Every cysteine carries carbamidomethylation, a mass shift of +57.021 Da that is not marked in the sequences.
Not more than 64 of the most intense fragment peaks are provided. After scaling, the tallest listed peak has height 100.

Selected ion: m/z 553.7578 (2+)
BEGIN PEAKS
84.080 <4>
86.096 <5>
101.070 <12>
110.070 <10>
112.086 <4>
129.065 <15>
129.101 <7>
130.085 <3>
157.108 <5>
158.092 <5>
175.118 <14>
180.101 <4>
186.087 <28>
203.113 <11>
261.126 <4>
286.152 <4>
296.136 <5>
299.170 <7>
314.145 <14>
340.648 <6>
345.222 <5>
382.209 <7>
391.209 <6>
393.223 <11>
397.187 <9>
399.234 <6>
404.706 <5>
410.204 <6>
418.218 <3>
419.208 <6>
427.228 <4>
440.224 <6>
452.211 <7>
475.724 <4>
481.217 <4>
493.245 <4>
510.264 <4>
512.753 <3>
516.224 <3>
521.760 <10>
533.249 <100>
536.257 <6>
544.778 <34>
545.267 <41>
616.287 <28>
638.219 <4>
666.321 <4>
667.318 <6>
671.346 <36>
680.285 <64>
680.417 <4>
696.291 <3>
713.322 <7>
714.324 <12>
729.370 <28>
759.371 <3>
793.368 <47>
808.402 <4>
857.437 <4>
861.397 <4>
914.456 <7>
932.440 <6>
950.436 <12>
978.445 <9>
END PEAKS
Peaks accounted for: 86.096 -> Imm-L/I | 101.070 -> a_2+ | 112.086 -> Imm-R-NH3 | 129.065 -> b_2+ | 157.108 -> y_1-H2O+ | 158.092 -> a_3+ | 175.118 -> y_1+ | 186.087 -> b_3+ | 261.126 -> int IM[Oxidation] | 286.152 -> a_4+ | 296.136 -> b_4-H2O+ | 314.145 -> b_4+ | 340.648 -> y_5++ | 397.187 -> y_6++ | 399.234 -> a_5+ | 410.204 -> b_5-NH3+ | 427.228 -> b_5+ | 452.211 -> y_7-H2O++ | 481.217 -> y_8-NH3++ | 510.264 -> b_6-CH4SO+ | 516.224 -> y_4-NH3+ | 521.760 -> precursor-CH4SO++ | 533.249 -> y_4+ | 616.287 -> y_5-CH4SO+ | 680.285 -> y_5+ | 729.370 -> y_6-CH4SO+ | 793.368 -> y_6+ | 978.445 -> y_8+
Candidates, best first:
* GAGQIM[Oxidation]PTCR, probability 0.99
Molecular formula: C43H75N15O15S2
Theoretical neutral mass: 1105.5008 Da
Precursor mass error: +0.2 ppm
Matched intensity: 59%
Order taken from the database: G1-A2, P7-C9
Probably mixed in: QGLHPNDVAR/2 at m/z 553.79, with 299.170 -> b_3+ | 345.222 -> y_3+ | 671.346 -> y_6+ | 808.402 -> y_7+

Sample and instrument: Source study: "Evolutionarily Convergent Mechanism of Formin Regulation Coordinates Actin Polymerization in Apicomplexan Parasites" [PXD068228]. The sample material stems from Toxoplasma gondii ME49. Recorded for this sample: strain: ME49; extract: in-gel tryptic digest. Enzyme: trypsin. Instrument of acquisition: Orbitrap Eclipse.